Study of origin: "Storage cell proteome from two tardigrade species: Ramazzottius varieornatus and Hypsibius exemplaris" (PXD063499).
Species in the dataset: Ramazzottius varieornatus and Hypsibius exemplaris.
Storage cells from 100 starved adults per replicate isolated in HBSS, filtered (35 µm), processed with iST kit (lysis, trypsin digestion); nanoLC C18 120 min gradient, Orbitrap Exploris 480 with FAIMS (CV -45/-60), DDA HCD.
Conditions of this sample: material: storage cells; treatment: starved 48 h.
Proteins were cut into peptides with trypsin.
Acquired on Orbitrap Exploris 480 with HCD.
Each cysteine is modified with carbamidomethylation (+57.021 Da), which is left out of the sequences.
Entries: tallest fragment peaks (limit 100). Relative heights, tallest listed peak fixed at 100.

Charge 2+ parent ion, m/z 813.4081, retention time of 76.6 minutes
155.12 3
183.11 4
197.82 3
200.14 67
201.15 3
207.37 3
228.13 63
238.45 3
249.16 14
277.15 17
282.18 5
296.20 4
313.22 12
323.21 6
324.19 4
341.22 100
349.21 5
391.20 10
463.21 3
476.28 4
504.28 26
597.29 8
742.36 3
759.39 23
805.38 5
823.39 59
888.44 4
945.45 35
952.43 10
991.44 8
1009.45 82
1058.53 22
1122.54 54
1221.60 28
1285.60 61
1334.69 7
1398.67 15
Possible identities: {"NLLYIGEPETM[Oxidation]TTK": "99%"}
Mods: oxidation on M11; Formula: C71H116N16O25S; Calculated mass: 1624.8018 Da; Mass error: -0.1 ppm; Matched intensity: 92%; Neutral mass: 1624.802 Da
Ions assigned:
200.14,a(2)
201.15,a(2) M+1
228.13,b(2)
249.16,LY-CO internal
277.15,LY internal
313.22,a(3)
323.21,b(3)-H2O
324.19,b(3)-NH3
341.22,b(3)
349.21,y(3)
504.28,b(4)
597.29,y(5)
759.39,y(7)-CH4SO
805.38,y(7)-H2O
823.39,y(7)
945.45,y(9)-CH4SO
952.43,y(8)
991.44,y(9)-H2O
1009.45,y(9)
1058.53,y(10)-CH4SO
1122.54,y(10)
1221.60,y(11)-CH4SO
1285.60,y(11)
1334.69,y(12)-CH4SO